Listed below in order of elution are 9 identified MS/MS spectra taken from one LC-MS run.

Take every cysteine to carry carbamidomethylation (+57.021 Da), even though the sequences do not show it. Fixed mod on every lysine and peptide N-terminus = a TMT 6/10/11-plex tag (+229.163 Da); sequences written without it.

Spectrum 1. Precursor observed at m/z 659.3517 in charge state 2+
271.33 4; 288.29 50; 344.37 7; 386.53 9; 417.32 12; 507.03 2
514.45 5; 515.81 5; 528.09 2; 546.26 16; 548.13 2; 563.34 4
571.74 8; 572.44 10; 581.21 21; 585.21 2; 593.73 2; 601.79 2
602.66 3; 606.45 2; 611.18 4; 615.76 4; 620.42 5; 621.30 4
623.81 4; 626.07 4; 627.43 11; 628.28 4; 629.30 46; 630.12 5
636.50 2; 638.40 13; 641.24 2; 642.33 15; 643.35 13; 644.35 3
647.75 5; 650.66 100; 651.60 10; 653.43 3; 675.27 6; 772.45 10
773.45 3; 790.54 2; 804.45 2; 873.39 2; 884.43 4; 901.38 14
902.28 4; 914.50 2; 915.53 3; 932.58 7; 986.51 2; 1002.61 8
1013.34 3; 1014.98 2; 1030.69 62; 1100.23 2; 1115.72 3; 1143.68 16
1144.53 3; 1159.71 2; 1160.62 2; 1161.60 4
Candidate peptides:
* RQEEEELR (firm)
Mods: only the fixed ones
Backbone bonds with an ion: 7 of 7
Protein's organism: Paratrimastix pyriformis
Fragment ions: [(288.29, "y2"), (417.32, "y3"), (546.26, "y4"), (675.27, "y5"), (804.45, "y6"), (932.58, "y7"), (386.53, "b1"), (514.45, "b2"), (772.45, "b4"), (901.38, "b5"), (1030.69, "b6"), (1143.68, "b7"), (572.44, "b7(2+)"), (271.33, "y2-NH3"), (914.50, "y7-H2O"), (915.53, "y7-NH3"), (884.43, "b5-NH3"), (1002.61, "a6"), (650.66, "p-H2O(2+)"), (773.45, "b4+i"), (902.28, "b5+i"), (1144.53, "b7+i")]

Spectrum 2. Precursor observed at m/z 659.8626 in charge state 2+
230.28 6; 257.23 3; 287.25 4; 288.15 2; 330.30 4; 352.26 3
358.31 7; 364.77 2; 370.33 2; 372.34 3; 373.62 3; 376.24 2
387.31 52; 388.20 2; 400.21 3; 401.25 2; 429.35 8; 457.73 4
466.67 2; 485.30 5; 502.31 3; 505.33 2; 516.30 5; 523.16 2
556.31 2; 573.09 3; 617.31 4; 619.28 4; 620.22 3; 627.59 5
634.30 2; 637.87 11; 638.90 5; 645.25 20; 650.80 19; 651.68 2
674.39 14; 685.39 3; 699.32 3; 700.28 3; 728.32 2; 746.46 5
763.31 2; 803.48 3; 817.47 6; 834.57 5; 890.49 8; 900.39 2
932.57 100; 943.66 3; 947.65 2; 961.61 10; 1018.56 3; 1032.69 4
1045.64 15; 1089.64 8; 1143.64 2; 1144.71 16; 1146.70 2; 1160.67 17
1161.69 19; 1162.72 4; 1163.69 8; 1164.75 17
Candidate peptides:
* GAASETADLVR (firm)
Mods: only the fixed ones
Backbone bonds with an ion: 10 of 10
Protein's organism: Paratrimastix pyriformis
Fragment ions: [(387.31, "y3"), (502.31, "y4"), (674.39, "y6"), (803.48, "y7"), (890.49, "y8"), (961.61, "y9"), (1032.69, "y10"), (287.25, "b1"), (358.31, "b2"), (429.35, "b3"), (516.30, "b4"), (645.25, "b5"), (746.46, "b6"), (817.47, "b7"), (932.57, "b8"), (1045.64, "b9"), (1144.71, "b10"), (257.23, "y2-NH3"), (370.33, "y3-NH3"), (485.30, "y4-NH3"), (556.31, "y5-NH3"), (330.30, "a2"), (650.80, "p-H2O(2+)"), (388.20, "y3+i")]

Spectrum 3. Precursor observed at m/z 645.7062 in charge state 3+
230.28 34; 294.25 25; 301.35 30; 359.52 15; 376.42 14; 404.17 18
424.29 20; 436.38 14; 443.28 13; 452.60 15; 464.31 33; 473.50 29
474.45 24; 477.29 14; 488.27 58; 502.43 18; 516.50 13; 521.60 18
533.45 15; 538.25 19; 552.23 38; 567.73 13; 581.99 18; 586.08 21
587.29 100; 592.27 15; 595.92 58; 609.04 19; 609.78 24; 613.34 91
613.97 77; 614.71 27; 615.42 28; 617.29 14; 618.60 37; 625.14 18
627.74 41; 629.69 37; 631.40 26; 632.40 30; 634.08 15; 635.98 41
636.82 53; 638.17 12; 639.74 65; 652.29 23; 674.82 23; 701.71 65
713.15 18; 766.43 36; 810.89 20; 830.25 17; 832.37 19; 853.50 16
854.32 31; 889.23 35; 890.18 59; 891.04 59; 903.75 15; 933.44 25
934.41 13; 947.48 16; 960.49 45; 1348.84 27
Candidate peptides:
* KPYQGASIVEQTR (firm)
Mods: only the fixed ones
Backbone bonds with an ion: 9 of 12
Protein's organism: Paratrimastix pyriformis
Fragment ions: [(404.17, "y3"), (533.45, "y4"), (632.40, "y5"), (832.37, "y7"), (452.60, "y8(2+)"), (960.49, "y9"), (1348.84, "y12"), (674.82, "y12(2+)"), (587.29, "b1"), (294.25, "b1(2+)"), (424.29, "b3(2+)"), (488.27, "b4(2+)"), (552.23, "b6(2+)"), (595.92, "b7(2+)"), (652.29, "b8(2+)"), (701.71, "b9(2+)"), (766.43, "b10(2+)"), (443.28, "y8-H2O(2+)"), (639.74, "p-H2O(3+)")]

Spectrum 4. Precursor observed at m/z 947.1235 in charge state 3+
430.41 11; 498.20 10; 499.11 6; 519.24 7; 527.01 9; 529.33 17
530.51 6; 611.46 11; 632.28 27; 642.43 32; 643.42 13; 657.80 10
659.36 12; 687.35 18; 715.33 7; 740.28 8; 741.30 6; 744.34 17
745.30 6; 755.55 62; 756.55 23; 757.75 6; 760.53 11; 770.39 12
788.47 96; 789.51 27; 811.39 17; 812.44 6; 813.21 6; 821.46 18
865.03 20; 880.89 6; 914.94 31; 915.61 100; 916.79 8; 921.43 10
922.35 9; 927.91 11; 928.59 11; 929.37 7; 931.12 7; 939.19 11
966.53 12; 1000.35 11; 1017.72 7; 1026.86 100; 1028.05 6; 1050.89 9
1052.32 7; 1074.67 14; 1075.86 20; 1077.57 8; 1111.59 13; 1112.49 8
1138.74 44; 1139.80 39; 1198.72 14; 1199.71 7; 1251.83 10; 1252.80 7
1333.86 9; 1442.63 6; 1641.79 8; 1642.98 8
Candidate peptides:
* MTGPATPPESPDDFDLQAELWHR (firm)
Mods: only the fixed ones
Backbone bonds with an ion: 12 of 22
Protein's organism: Paratrimastix pyriformis
Fragment ions: [(498.20, "y3"), (611.46, "y4"), (740.28, "y5"), (811.39, "y6"), (527.01, "y8(2+)"), (657.80, "y10(2+)"), (715.33, "y11(2+)"), (1641.79, "y13"), (821.46, "y13(2+)"), (865.03, "y14(2+)"), (1026.86, "y17(2+)"), (519.24, "b3"), (687.35, "b5"), (788.47, "b6"), (1111.59, "b9"), (1198.72, "b10"), (1050.89, "b18(2+)"), (1017.72, "y17-H2O(2+)"), (770.39, "b6-H2O"), (659.36, "a5"), (789.51, "b6+i"), (1199.71, "b10+i"), (1642.98, "y13+i")]

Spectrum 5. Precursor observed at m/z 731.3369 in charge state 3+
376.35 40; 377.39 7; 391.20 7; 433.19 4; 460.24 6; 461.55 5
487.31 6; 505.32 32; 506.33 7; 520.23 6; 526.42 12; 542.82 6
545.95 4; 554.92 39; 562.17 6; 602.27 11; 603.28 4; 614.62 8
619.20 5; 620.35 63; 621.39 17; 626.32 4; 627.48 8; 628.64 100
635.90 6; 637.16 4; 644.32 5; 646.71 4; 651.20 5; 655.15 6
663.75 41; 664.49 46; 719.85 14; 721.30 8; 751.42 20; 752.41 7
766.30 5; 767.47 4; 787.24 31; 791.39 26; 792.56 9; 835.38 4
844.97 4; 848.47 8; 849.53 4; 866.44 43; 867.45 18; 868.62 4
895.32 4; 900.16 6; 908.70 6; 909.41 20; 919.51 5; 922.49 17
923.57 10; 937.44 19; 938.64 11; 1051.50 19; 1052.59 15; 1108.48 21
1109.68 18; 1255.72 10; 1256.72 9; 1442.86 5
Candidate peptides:
* DDPSFMEGFADMDEK (firm)
Mods: only the fixed ones
Backbone bonds with an ion: 12 of 14
Protein's organism: Paratrimastix pyriformis
Fragment ions: [(376.35, "y1"), (505.32, "y2"), (620.35, "y3"), (751.42, "y4"), (866.44, "y5"), (937.44, "y6"), (542.82, "y7(2+)"), (635.90, "y9(2+)"), (460.24, "b2"), (644.32, "b4"), (791.39, "b5"), (922.49, "b6"), (1051.50, "b7"), (526.42, "b7(2+)"), (1108.48, "b8"), (554.92, "b8(2+)"), (1255.72, "b9"), (628.64, "b9(2+)"), (663.75, "b10(2+)"), (721.30, "b11(2+)"), (787.24, "b12(2+)"), (487.31, "y2-H2O"), (602.27, "y3-H2O"), (848.47, "y5-H2O"), (919.51, "y6-H2O"), (626.32, "b4-H2O"), (545.95, "b8-H2O(2+)"), (835.38, "b13-H2O(2+)"), (377.39, "y1+i"), (506.33, "y2+i"), (603.28, "y3-H2O+i"), (621.39, "y3+i"), (752.41, "y4+i"), (792.56, "b5+i"), (849.53, "y5-H2O+i"), (867.45, "y5+i"), (923.57, "b6+i"), (938.64, "y6+i"), (1052.59, "b7+i"), (1109.68, "b8+i"), (1256.72, "b9+i")]

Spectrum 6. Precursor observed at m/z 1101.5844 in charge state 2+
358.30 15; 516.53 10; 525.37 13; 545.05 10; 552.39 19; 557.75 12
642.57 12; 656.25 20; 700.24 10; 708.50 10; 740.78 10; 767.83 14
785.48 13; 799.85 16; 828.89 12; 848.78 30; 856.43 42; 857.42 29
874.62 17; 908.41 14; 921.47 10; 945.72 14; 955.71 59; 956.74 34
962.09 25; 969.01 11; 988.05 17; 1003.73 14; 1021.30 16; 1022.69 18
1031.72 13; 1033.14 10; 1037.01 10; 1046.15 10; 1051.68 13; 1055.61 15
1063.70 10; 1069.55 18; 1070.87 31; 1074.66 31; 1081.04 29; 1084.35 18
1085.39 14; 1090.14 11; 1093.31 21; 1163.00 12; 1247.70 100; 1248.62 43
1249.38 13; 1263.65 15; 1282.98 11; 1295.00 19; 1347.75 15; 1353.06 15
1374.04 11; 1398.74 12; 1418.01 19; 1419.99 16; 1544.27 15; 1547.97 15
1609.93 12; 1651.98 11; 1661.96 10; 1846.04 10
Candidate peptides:
* QLANEAVPELAGLDEFTR (good)
Mods: only the fixed ones
Backbone bonds with an ion: 7 of 17
Fragment ions: [(552.39, "y4"), (908.41, "y8"), (1247.70, "y11"), (1418.01, "y13"), (358.30, "b1"), (656.25, "b4"), (785.48, "b5"), (856.43, "b6"), (955.71, "b7"), (525.37, "b3-NH3"), (1347.75, "b11-H2O"), (857.42, "b6+i"), (956.74, "b7+i"), (1248.62, "y11+i")]

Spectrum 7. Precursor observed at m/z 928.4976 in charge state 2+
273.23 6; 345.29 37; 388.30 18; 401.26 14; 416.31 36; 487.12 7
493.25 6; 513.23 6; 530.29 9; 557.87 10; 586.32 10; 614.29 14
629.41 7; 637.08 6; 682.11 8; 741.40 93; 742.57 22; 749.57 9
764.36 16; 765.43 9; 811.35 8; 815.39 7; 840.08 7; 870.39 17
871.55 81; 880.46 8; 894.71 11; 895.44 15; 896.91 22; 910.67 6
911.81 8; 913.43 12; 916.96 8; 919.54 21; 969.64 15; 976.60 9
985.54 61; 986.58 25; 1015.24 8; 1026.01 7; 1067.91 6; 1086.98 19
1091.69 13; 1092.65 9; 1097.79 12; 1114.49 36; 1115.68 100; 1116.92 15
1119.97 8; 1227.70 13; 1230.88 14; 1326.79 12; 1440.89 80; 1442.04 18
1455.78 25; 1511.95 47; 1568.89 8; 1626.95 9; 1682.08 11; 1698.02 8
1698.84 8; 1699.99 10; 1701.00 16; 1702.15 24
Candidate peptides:
* DAPLDEDELVELLR (firm)
Mods: only the fixed ones
Backbone bonds with an ion: 11 of 13
Protein's organism: Paratrimastix pyriformis
Fragment ions: [(401.26, "y3"), (530.29, "y4"), (629.41, "y5"), (742.57, "y6"), (871.55, "y7"), (986.58, "y8"), (1115.68, "y9"), (1440.89, "y12"), (1511.95, "y13"), (345.29, "b1"), (416.31, "b2"), (741.40, "b5"), (870.39, "b6"), (985.54, "b7"), (1114.49, "b8"), (1227.70, "b9"), (1455.78, "b11"), (1568.89, "b12"), (1682.08, "b13"), (969.64, "y8-NH3"), (388.30, "a2"), (1326.79, "b10 or y11-NH3"), (919.54, "p-H2O(2+)"), (1442.04, "y12+i")]

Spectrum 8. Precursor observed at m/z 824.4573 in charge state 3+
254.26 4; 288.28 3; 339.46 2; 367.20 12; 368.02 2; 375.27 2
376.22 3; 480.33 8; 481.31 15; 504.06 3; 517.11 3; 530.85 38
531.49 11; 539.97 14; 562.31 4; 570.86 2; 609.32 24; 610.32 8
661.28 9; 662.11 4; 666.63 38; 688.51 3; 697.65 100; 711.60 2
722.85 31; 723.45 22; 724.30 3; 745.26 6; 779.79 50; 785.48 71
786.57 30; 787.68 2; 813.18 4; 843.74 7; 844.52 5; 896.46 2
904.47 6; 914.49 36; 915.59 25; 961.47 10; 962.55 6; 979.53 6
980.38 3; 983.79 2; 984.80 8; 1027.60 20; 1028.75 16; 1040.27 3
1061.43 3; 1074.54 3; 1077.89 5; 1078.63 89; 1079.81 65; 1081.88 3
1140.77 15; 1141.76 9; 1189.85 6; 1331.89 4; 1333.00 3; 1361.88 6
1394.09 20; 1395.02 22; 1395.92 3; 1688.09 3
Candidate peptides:
* QGFVCGTVPGVLLEPALESLR (firm)
Mods: only the fixed ones
Backbone bonds with an ion: 11 of 20
Protein's organism: Paratrimastix pyriformis
Fragment ions: [(288.28, "y2"), (375.27, "y3"), (785.48, "y7"), (914.49, "y8"), (1027.60, "y9"), (1140.77, "y10"), (570.86, "y10(2+)"), (697.65, "y13(2+)"), (562.31, "b3"), (661.28, "b4"), (979.53, "b7"), (1078.63, "b8"), (539.97, "b8(2+)"), (666.63, "b11(2+)"), (722.85, "b12(2+)"), (779.79, "b13(2+)"), (984.80, "b17(2+)"), (896.46, "y8-H2O"), (961.47, "b7-H2O"), (1040.27, "b18-H2O(2+)"), (662.11, "b4+i"), (786.57, "y7+i"), (915.59, "y8+i"), (980.38, "b7+i"), (1028.75, "y9+i"), (1079.81, "b8+i"), (1141.76, "y10+i")]

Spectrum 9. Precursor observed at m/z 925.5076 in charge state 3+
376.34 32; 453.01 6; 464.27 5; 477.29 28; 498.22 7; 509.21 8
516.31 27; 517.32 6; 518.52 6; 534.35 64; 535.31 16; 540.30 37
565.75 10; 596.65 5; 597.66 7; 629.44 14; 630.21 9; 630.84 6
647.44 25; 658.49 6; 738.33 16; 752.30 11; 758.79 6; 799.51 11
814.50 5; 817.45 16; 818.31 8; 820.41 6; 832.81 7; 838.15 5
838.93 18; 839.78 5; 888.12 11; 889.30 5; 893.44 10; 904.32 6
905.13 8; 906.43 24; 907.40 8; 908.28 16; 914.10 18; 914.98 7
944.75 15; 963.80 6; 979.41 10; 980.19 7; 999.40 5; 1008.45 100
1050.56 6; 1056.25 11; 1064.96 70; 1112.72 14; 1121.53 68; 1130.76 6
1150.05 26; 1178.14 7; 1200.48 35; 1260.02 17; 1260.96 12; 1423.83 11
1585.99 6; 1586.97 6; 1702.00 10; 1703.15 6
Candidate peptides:
* YFPPGIILEYYDEQGLLGTK (firm)
Mods: only the fixed ones
Backbone bonds with an ion: 9 of 19
Protein's organism: Paratrimastix pyriformis
Fragment ions: [(376.34, "y1"), (477.29, "y2"), (534.35, "y3"), (647.44, "y4"), (817.45, "y6"), (540.30, "b2"), (1130.76, "b8"), (1585.99, "b11"), (979.41, "b14(2+)"), (1008.45, "b15(2+)"), (1064.96, "b16(2+)"), (1121.53, "b17(2+)"), (1150.05, "b18(2+)"), (1200.48, "b19(2+)"), (516.31, "y3-H2O"), (629.44, "y4-H2O"), (799.51, "y6-H2O"), (1112.72, "b8-H2O"), (906.43, "b13-H2O(2+)"), (535.31, "y3+i"), (818.31, "y6+i"), (1586.97, "b11+i")]

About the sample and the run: Species: Paratrimastix pyriformis. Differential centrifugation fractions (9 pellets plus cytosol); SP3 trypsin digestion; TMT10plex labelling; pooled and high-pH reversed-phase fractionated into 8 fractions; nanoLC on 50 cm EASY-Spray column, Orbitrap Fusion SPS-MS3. Recorded for this sample: material: cells; tmt channels: differential centrifugation subcellular fractions (LOPIT). enzyme=trypsin. Instrument: Orbitrap Fusion, CID. The fragment scans are low resolution (about ±0.5 m/z).